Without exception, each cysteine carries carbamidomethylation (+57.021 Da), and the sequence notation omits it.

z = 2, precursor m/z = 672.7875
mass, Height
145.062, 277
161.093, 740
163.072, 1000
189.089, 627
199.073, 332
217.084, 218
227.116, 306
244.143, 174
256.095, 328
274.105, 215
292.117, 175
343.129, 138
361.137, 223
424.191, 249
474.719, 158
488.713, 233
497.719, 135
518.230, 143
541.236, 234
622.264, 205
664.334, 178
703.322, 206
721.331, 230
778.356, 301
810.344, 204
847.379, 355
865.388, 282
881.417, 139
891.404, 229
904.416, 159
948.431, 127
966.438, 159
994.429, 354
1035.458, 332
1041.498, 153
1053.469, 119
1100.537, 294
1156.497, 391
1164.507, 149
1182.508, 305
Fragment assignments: 145.062: y2-H2O | 161.093: a2 | 163.072: y2 | 189.089: b2 | 199.073: internal SE-H2O | 217.084: internal SE | 274.105: y3-H2O | 292.117: y3 | 361.137: y4-H2O | 474.719: b11-H2O++ | 518.230: b12-H2O++ | 810.344: b9 | 891.404: b10-H2O | 948.431: b11-H2O | 966.438: b11 | 1035.458: b12-H2O | 1053.469: b12 | 1156.497: y13 | 1164.507: b13-H2O | 1182.508: b13
Best candidate: TSPADHGGSVGSESG
Est. probability: 0.90
Modified residues: none
Formula: C52H81N17O25
Matched intensity: 57%
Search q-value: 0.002
Termini: one end was not made by the enzyme
Order taken from the database: T1-S2, P3-S9, V10-G11, S14-G15

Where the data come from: Enzyme used for proteolysis: trypsin. Note that the data were acquired on Orbitrap Exploris 480 with HCD fragmentation.